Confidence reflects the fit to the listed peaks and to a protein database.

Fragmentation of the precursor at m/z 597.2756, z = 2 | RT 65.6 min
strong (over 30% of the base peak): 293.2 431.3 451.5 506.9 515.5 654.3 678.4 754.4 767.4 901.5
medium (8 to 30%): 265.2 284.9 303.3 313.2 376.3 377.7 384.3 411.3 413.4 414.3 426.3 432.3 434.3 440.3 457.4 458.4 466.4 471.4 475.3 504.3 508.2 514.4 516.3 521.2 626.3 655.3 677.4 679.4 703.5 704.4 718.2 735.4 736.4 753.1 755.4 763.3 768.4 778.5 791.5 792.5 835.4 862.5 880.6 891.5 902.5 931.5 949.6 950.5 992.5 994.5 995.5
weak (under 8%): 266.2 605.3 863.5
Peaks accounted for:
  303.3 y2 +QR
  431.3 y3 +Q
  284.9 y4 2+ +H
  754.4 y5 +W
  901.5 y6 +F
  451.5 y6 2+
  293.2 b2 +YE
  440.3 b3 +F
  626.3 b4 +W
  763.3 b5 +H
  891.5 b6 +Q
  414.3 y3-NH3
  265.2 a2
  432.3 y3 M+1
  755.4 y5 M+1
  902.5 y6 M+1
Match: YEFWHQQR
Confidence: 99%
Mods: none; Formula: C56H72N16O14; Calculated mass: 1192.5414 Da; Precursor error: -4.0 ppm; Cleavages seen: 5 of 7; Neutral mass: 1192.537 Da; Residues the ladder does not order: Y1-E2, Q7-R8

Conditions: Sample conditions: organism: Bdellovibrio bacteriovorus; material: cells; extract: sucrose gradient top fraction (soluble cytosolic proteins); method: LTQ Orbitrap Velos, CID, 120 min stepped gradient. The protein sample was treated with trypsin for digestion. Ions fragmented via CID. MS2 resolution: low (0.5 m/z tolerance).